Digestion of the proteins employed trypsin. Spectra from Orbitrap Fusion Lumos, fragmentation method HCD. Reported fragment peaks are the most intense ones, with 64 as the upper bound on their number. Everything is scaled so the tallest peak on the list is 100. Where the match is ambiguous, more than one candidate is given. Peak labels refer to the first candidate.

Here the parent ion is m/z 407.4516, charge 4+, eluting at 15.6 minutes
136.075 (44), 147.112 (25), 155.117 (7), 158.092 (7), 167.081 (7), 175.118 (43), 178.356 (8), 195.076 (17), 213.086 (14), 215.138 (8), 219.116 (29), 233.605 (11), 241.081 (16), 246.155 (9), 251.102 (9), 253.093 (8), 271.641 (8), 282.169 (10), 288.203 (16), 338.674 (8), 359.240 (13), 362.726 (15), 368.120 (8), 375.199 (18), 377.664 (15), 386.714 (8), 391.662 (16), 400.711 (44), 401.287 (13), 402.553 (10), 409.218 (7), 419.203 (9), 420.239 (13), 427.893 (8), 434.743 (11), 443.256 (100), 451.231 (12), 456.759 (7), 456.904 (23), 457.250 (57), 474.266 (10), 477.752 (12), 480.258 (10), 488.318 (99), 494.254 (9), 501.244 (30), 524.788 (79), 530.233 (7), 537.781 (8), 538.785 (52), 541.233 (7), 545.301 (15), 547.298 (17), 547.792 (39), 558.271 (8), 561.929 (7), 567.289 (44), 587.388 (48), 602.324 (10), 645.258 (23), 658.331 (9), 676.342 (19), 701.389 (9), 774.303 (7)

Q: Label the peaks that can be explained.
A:
- 175.118: y1 +R
- 288.203: y2 +I
- 401.287: y3 +L
- 488.318: y4 +S
- 587.388: y5 +V
- 362.726: y6^2 +H
- 420.239: y7^2 +D
- 477.752: y8^2 +D
- 427.893: y11^3 +RGN
- 456.904: y12^3 +S
- 158.092: y1-17
- 676.342: y12-17^2
- 241.081: b2-18
- 541.233: b5-18
- 368.120: int. DDH

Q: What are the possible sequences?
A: EESRGNDDHVSLIR, probability 0.99

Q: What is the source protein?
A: 14-3-3-like protein GF14 chi (GRF1, P42643), residues 78 to 91 (not unique: other genes encoding it, 2).

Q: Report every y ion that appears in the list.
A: y1, y2, y3, y4, y5, y6, y7, y8, y11 and y12.

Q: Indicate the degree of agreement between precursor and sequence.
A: Computed m/z 407.4512, giving +0.9 ppm error.

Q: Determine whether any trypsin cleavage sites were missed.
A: 1, after R4.